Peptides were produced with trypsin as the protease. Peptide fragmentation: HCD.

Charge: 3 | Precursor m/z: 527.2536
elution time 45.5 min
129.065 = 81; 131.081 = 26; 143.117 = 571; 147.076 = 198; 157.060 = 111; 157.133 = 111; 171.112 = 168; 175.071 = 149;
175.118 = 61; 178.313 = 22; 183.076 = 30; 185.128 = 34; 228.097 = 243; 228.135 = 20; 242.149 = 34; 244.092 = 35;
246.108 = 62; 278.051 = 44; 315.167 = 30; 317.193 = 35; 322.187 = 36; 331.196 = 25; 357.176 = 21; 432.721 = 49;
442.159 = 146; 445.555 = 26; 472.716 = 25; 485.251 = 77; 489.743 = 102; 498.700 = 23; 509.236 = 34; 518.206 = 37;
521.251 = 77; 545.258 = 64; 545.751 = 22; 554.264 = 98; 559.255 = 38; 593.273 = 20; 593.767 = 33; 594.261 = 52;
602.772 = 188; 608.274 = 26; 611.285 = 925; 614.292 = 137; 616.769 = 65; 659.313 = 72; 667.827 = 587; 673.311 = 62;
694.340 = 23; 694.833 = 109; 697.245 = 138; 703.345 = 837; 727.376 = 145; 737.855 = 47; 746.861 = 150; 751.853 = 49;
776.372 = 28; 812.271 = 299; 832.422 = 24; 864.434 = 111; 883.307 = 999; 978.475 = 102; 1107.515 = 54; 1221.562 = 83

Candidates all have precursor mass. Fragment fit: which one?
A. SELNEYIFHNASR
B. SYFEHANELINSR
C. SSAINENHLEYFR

Option C, SSAINENHLEYFR. A count of matched b and y ions gives 2 for A, 2 for B and 18 for C.

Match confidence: 99%
Assignments:
175.118 y1
322.187 y2
485.251 y3
614.292 y4
727.376 y5
864.434 y6
432.721 y6^2
978.475 y7
489.743 y7^2
1107.515 y8
554.264 y8^2
1221.562 y9
611.285 y9^2
667.827 y10^2
445.555 y10^3
703.345 y11^2
746.861 y12^2
175.071 b2
246.108 b3
545.258 y8-H2O^2
545.751 y8-NH3^2
602.772 y9-NH3^2
659.313 y10-NH3^2
694.340 y11-H2O^2
694.833 y11-NH3^2
737.855 y12-H2O^2
157.060 b2-H2O
228.097 b3-H2O
147.076 a2
521.251 precursor-H2O^3
157.133 int. AI-CO
185.128 int. AI
228.135 int. IN
244.092 int. NE
357.176 int. INE